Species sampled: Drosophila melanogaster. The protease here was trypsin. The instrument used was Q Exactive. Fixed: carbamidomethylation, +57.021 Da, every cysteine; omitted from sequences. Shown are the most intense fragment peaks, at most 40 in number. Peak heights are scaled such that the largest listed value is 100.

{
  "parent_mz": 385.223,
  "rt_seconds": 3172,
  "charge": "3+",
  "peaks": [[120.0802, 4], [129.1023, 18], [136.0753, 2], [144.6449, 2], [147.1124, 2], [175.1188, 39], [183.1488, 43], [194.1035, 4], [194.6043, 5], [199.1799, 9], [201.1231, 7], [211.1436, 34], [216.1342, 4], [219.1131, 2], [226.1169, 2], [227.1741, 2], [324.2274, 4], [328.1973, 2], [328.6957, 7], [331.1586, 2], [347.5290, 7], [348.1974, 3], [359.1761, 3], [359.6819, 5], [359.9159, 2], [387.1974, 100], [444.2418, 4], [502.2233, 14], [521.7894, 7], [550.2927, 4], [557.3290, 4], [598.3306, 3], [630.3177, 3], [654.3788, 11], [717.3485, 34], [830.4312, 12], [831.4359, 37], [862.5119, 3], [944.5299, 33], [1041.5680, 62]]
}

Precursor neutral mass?
It is 1152.647 Da, since (m/z − 1.00728) × 3 gives that value.

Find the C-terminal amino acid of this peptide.
Arginine [R].

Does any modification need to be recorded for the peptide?
No reportable modification.

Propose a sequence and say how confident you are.
* LPLLSKDPDR (prob. 0.99)

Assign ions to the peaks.
* 175.1188 = y1+
* 387.1974 = y3+
* 194.1035 = y3++
* 502.2233 = y4+
* 630.3177 = y5+
* 717.3485 = y6+
* 359.1761 = y6++
* 830.4312 = y7+
* 347.5290 = y9+++
* 211.1436 = b2+
* 324.2274 = b3+
* 183.1488 = a2+
* 199.1799 = internal LL-CO
* 201.1231 = internal LS
* 216.1342 = internal SK
* 227.1741 = internal LL
* 331.1586 = internal SKD
* 444.2418 = internal LSKD
* 654.3788 = internal PLLSKD